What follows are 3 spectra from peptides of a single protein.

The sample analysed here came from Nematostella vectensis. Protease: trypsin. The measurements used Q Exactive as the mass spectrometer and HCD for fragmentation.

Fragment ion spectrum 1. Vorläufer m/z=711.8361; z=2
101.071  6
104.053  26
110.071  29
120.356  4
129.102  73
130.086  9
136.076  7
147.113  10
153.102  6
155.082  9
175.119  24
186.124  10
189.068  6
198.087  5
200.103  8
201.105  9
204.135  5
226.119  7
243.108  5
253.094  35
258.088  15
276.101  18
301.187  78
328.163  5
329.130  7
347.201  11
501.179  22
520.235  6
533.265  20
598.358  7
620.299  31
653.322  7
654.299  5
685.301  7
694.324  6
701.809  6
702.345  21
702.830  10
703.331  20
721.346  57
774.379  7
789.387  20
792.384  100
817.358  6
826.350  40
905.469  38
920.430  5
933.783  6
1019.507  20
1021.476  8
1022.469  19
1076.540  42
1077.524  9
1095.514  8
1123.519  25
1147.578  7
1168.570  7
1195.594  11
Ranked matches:
1) MGSAGNLATSGEATR (99%)
Ion assignments:
- y1, 175.119
- y3, 347.201
- y5, 533.265
- y6, 620.299
- y7, 721.346
- y8, 792.384
- y9, 905.469
- y10, 1019.507
- y11, 1076.540
- y12, 1147.578
- b2, 189.068
- b3, 276.101
- y8-H2O, 774.379
- b3-H2O, 258.088
- b4-H2O, 329.130
- b6-NH3, 501.179
- b8-NH3, 685.301
- precursor-H2O²⁺, 702.830
- precursor-NH3²⁺, 703.331
- int. AGN, 243.108
- imm(M), 104.053

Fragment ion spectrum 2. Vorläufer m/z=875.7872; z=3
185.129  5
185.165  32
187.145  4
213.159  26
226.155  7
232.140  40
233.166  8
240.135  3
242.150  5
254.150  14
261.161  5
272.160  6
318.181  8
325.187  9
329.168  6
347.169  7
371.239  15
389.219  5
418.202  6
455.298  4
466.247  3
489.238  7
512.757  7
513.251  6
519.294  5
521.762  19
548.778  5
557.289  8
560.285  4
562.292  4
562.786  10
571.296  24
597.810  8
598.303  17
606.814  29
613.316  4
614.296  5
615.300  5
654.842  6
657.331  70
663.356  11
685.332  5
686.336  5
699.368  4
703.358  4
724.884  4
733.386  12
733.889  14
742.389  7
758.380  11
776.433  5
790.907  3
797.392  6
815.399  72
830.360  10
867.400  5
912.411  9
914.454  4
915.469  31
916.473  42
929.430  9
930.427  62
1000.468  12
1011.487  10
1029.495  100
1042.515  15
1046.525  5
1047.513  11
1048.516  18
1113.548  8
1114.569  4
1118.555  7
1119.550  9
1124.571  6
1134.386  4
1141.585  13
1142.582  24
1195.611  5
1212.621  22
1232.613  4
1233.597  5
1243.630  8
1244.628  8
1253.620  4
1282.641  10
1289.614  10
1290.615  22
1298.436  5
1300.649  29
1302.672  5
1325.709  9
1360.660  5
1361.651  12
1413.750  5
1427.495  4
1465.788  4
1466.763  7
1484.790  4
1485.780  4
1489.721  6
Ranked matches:
1) IVGGKEDNTQVAIGTIVDGTPAAADGR (99%)
Ion assignments:
- y2, 232.140
- y3, 347.169
- y4, 418.202
- y5, 489.238
- y7, 657.331
- y7²⁺, 329.168
- y8, 758.380
- y9, 815.399
- y10, 930.427
- y11, 1029.495
- y12, 1142.582
- y13, 1243.630
- y14, 1300.649
- b2, 213.159
- b5, 455.298
- b7, 699.368
- b9, 914.454
- b10, 1042.515
- b10²⁺, 521.762
- b11, 1141.585
- b11²⁺, 571.296
- b12, 1212.621
- b12²⁺, 606.814
- b13, 1325.709
- b13²⁺, 663.356
- b15²⁺, 742.389
- y9-H2O, 797.392
- y10-H2O, 912.411
- y11-H2O, 1011.487
- y13-H2O²⁺, 613.316
- y14-H2O, 1282.641
- b10-H2O²⁺, 512.757
- b10-NH3²⁺, 513.251
- b11-H2O²⁺, 562.292
- b11-NH3²⁺, 562.786
- b12-H2O²⁺, 597.810
- b12-NH3²⁺, 598.303
- b13-NH3²⁺, 654.842
- b15-H2O²⁺, 733.386
- a2, 185.165
- int. AI, 185.129
- int. PAA, 240.135
- int. AIG, 242.150
- int. IGT-H2O, 254.150
- int. IGT, 272.160
- b15-H2O²⁺ 13C, 733.889
- y13 13C, 1244.628
Probably co-isolated: FLGAAGNAMPTSC[Carbamidomethyl]VPVR [z=2] - b2 261.161, b3 318.181, y3 371.239, b4 389.219, y8 915.469

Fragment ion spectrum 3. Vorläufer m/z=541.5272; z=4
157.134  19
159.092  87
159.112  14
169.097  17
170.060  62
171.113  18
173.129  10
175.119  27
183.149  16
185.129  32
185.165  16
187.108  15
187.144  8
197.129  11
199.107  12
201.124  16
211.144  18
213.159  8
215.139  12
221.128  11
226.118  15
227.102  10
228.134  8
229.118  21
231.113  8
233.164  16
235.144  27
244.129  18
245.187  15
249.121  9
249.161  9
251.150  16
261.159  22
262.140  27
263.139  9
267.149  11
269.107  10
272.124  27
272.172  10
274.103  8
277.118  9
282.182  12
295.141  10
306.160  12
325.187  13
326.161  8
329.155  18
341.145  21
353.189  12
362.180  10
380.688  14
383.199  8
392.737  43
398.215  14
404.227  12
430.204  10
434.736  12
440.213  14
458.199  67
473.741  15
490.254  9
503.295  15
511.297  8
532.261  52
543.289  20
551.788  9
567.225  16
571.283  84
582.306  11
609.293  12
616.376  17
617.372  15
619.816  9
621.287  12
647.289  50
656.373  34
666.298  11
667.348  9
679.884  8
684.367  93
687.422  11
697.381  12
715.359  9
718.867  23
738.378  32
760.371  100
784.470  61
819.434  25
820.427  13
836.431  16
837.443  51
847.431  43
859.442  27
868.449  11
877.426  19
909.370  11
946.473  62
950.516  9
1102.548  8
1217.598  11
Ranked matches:
1) RGDEILYVDGVSVIDGYHR (99%)
Ion assignments:
- y1, 175.119
- y4, 532.261
- y5, 647.289
- y6, 760.371
- y6²⁺, 380.688
- y7, 859.442
- y8, 946.473
- y8²⁺, 473.741
- y10, 1102.548
- y10²⁺, 551.788
- y11²⁺, 609.293
- b3, 329.155
- b4, 458.199
- b5, 571.283
- b6, 684.367
- b7, 847.431
- b11, 1217.598
- b6-NH3, 667.348
- a4, 430.204
- a5, 543.289
- a6, 656.373
- a7, 819.434
- int. GVS-H2O, 226.118
- int. GVS, 244.129
- int. VDG, 272.124

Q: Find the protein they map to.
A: Uncharacterized protein (NEMVEDRAFT_v1g20232, A7S157).

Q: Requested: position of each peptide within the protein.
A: MGSAGNLATSGEATR (624-638), IVGGKEDNTQVAIGTIVDGTPAAADGR (698-724), RGDEILYVDGVSVIDGYHR (727-745).

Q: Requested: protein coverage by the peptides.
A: Coverage: 61 of 1130 residues, 5%.